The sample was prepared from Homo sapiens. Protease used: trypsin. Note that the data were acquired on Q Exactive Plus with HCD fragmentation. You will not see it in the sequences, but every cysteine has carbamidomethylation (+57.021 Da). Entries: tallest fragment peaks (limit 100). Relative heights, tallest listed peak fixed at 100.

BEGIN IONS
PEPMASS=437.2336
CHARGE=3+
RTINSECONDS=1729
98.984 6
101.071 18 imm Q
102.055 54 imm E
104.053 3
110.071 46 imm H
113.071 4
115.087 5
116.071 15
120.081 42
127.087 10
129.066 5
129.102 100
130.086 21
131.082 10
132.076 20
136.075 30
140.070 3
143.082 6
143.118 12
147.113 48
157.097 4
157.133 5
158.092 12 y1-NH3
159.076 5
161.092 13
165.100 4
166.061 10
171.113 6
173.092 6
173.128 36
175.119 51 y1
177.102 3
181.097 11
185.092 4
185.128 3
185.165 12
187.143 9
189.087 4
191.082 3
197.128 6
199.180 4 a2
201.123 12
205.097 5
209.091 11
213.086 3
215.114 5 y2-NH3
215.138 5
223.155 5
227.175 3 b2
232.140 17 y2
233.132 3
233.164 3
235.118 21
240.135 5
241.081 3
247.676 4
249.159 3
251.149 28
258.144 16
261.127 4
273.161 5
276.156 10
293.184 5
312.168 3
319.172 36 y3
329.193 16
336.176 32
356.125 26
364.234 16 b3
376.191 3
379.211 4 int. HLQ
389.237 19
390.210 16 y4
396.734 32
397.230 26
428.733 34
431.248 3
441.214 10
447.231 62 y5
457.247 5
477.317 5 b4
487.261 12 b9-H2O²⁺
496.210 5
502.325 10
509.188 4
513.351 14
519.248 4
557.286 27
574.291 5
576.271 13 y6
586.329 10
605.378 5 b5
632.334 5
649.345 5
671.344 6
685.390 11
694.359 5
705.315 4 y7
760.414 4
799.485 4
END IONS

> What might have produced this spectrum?
1) IIHLQEEGASGR | 0.99

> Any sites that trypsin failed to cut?
Missed sites: 0.

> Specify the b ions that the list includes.
b2, b3, b4 and b5.

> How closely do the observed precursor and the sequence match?
Calculation gives m/z 437.2335, hence an error of +0.3 ppm.